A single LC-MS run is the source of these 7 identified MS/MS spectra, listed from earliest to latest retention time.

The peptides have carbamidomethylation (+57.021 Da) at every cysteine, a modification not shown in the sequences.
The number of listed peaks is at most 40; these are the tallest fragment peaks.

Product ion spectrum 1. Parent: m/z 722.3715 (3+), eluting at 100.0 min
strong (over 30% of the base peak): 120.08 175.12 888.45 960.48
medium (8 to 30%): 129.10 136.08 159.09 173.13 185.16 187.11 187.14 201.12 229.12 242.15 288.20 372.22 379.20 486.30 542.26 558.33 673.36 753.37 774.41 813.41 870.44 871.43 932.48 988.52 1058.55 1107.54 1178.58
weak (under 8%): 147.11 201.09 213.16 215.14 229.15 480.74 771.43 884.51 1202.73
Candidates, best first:
1) ERIEGVEFFAVNTDAQALR: very strong, 99%
Fragment matches: {"120.08": "immonium F", "175.12": "y1", "888.45": "y8", "960.48": "b8", "1178.58": "b10", "813.41": "b7", "201.12": "int VE-CO", "673.36": "y6", "774.41": "y7", "558.33": "y5", "871.43": "y8-NH3", "1107.54": "b9", "379.20": "y7-NH3 2+", "870.44": "y8-H2O", "932.48": "a8", "229.12": "int VE", "288.20": "y2", "1058.55": "y10", "480.74": "b8 2+"}

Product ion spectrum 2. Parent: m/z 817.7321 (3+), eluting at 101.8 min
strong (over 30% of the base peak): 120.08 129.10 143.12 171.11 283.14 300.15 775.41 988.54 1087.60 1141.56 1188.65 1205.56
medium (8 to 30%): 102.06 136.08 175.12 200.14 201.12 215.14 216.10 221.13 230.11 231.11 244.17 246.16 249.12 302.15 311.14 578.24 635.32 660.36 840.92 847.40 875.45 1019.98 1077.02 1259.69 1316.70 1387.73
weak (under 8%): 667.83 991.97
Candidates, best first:
1) GLELGADDYLAKPFNPDELM[Oxidation]AR: strong, 90%
Fragment matches: {"171.11": "b2", "143.12": "a2", "1205.56": "y10", "300.15": "b3", "120.08": "immonium F", "136.08": "immonium Y", "847.40": "y7", "1019.98": "y18 2+", "175.12": "y1", "102.06": "immonium E", "246.16": "y2", "635.32": "y5", "200.14": "int AK", "840.92": "y14 2+"}

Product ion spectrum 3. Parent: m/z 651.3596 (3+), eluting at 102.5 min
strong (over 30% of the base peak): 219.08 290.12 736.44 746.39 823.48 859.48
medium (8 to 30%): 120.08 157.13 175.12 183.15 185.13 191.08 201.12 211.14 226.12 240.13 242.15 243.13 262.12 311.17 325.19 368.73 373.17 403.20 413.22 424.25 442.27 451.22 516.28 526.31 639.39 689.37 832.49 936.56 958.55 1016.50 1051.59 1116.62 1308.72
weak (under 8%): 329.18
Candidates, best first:
1) M[Oxidation]AALIQSGLDLSPIITHR: very strong, 99%
Fragment matches: {"736.44": "y6", "823.48": "y7", "219.08": "b2", "290.12": "b3", "368.73": "y6 2+", "526.31": "y4", "191.08": "a2", "1051.59": "y9", "403.20": "b4", "936.56": "y8", "175.12": "y1", "185.13": "int AL", "413.22": "y3", "1308.72": "y12", "516.28": "b5", "157.13": "int AL-CO", "242.15": "int IQ", "373.17": "int SGLD", "183.15": "int PI-CO", "201.12": "int LS", "639.39": "y5", "262.12": "a3", "311.17": "int IQS-H2O", "211.14": "int PI", "1016.50": "b10", "442.27": "int LIQS", "226.12": "b3-CH4SO", "329.18": "int IQS"}

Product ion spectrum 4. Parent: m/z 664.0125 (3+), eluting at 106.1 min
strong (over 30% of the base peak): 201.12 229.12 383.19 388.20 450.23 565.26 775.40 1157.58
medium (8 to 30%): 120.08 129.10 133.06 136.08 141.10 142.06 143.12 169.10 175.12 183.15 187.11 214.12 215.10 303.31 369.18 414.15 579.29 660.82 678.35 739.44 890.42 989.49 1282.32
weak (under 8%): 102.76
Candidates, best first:
1) DIASLGIYPAVDPLDSTSR: very strong, 99%
Fragment matches: {"201.12": "a2", "775.40": "y7", "229.12": "b2", "565.26": "y5", "388.20": "y7 2+", "1157.58": "y11", "450.23": "y4", "383.19": "int PAVD", "175.12": "y1", "136.08": "immonium Y", "579.29": "y11 2+", "169.10": "int PA", "890.42": "y8", "141.10": "int PA-CO", "678.35": "y6", "989.49": "y9", "215.10": "int VD", "660.82": "y12 2+", "187.11": "int VD-CO", "369.18": "b4-H2O"}

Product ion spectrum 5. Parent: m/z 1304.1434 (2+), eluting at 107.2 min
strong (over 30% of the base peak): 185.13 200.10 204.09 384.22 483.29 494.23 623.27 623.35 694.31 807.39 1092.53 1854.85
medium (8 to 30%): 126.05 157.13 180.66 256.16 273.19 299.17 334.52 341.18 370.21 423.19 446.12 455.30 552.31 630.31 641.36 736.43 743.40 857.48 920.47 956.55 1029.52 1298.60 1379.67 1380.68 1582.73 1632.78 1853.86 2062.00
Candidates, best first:
1) AIAQVGTISANSDSSIGDIIAEAM[Oxidation]EK: very strong, 99%
Fragment matches: {"694.31": "y6", "623.35": "b7-H2O", "494.23": "y4", "623.27": "y5", "807.39": "y7", "185.13": "b2", "483.29": "b5", "200.10": "int AQ", "384.22": "b4", "1092.53": "y10", "736.43": "b8-H2O", "157.13": "a2", "299.17": "int AQV", "743.40": "y7-CH4SO", "423.19": "y3", "1380.68": "y13 13C", "920.47": "y8", "630.31": "y6-CH4SO", "1379.67": "y13", "641.36": "b7", "455.30": "a5", "256.16": "b3"}

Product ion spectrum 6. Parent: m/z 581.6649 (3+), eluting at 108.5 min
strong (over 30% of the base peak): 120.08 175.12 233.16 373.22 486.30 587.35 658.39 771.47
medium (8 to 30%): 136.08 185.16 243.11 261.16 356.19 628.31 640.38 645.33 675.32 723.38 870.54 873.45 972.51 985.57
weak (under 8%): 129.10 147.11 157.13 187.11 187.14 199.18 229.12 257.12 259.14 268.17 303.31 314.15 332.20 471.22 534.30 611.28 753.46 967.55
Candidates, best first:
1) FLAANQIDVLATLPTR: very strong, 99%
Fragment matches: {"658.39": "y6", "587.35": "y5", "373.22": "y3", "120.08": "immonium F", "233.16": "a2", "771.47": "y7", "175.12": "y1", "486.30": "y4", "873.45": "b8", "356.19": "y3-NH3", "261.16": "b2", "645.33": "b6", "985.57": "y9", "640.38": "y6-H2O", "628.31": "b6-NH3", "243.11": "int NQ", "972.51": "b9", "870.54": "y8", "753.46": "y7-H2O", "332.20": "b3", "229.12": "int ID", "471.22": "int NQID", "259.14": "y2-NH3", "314.15": "int ANQ", "257.12": "int AAN", "967.55": "y9-H2O"}

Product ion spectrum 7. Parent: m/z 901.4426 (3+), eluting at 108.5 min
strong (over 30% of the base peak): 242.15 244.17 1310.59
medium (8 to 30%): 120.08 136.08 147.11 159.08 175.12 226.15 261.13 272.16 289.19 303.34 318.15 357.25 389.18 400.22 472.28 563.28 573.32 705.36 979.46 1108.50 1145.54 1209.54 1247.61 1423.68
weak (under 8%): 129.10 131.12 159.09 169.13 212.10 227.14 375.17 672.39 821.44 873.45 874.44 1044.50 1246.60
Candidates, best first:
1) SALQYAASVAGLM[Oxidation]ITTECM[Oxidation]VTDLPK: very strong, 99%
Fragment matches: {"244.17": "y2", "1310.59": "y11", "242.15": "int LQ", "979.46": "y8", "1209.54": "y10", "1108.50": "y9", "272.16": "b3", "147.11": "y1", "400.22": "b4", "357.25": "y3", "226.15": "y2-H2O", "573.32": "y5", "389.18": "int AGLM[Oxidation]", "159.08": "b2", "472.28": "y4", "563.28": "b5", "1145.54": "y10-CH4SO", "136.08": "immonium Y", "705.36": "b7", "1423.68": "y12", "261.13": "int LM[Oxidation]", "318.15": "int GLM[Oxidation]", "1247.61": "y11-CH4SO 13C", "672.39": "y6", "873.45": "b9-H2O", "1246.60": "y11-CH4SO", "1044.50": "y9-CH4SO", "227.14": "y2-NH3", "129.10": "y1-H2O"}

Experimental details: The digestion used trypsin. What were the spectra measured on? Q Exactive HF.